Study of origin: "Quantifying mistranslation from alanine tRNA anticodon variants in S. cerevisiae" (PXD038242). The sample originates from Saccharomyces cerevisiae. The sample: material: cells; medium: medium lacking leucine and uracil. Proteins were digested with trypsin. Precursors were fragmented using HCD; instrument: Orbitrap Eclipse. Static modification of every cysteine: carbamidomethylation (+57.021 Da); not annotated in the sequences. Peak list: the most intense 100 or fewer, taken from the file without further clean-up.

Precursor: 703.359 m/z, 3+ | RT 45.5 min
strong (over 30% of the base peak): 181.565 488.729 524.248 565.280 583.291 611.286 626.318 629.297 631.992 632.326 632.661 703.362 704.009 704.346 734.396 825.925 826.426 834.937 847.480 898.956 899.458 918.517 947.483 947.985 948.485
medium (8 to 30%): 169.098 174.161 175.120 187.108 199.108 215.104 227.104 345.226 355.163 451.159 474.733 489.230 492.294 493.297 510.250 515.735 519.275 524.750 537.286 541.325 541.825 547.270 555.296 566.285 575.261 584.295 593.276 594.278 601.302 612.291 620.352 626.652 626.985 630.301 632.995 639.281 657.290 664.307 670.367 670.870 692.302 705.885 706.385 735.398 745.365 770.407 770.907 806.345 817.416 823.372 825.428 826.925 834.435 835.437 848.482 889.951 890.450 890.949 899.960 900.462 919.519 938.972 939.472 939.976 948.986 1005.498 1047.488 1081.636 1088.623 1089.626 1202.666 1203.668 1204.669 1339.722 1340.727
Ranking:
1. VDPEQEAHNK[+42.0106]ALNQFK[+42.0106]R (0.90)
Modifications: acetylation on K10 and acetylation on K16 | Chemical formula: C91H142N28O30 | Matched intensity: 62% | Bond coverage: 15 of 16 | Precursor neutral mass: 2107.055 Da
Ions assigned:
ion	m/z
y1	175.120
a2	187.108
internal-PE-CO	199.108
b2	215.104
internal-PE	227.104
y2	345.226
internal-PEQ	355.163
y3	492.294
y3 isotope	493.297
y4	620.352
y15+++	631.992
y15+++ isotope	632.326
y15+++ 2nd isotope	632.661
y15+++ 3rd isotope	632.995
y10++	670.367
y10++ isotope	670.870
internal-PEQEAH	692.302
precursor+++	703.362
y11++	705.885
y11++ isotope	706.385
y5	734.396
y5 isotope	735.398
y12++	770.407
y12++ isotope	770.907
y13-H2O++	825.428
y13-NH3++	825.925
y13-NH3++ isotope	826.426
y13-NH3++ 2nd isotope	826.925
y13++	834.435
y13++ isotope	834.937
y13++ 2nd isotope	835.437
y6	847.480
y6 isotope	848.482
y14-H2O++	889.951
y14-NH3++	890.450
y14-NH3++ isotope	890.949
y14++	898.956
y14++ isotope	899.458
y14++ 2nd isotope	899.960
y14++ 3rd isotope	900.462
y7	918.517
y7 isotope	919.519
y15-NH3++	938.972
y15-NH3++ isotope	939.472
y15-NH3++ 2nd isotope	939.976
y15++	947.483
y15++ isotope	947.985
y15++ 2nd isotope	948.485
y15++ 3rd isotope	948.986
y8	1088.623
y8 isotope	1089.626
y9	1202.666
y9 isotope	1203.668
y9 2nd isotope	1204.669
y10	1339.722
y10 isotope	1340.727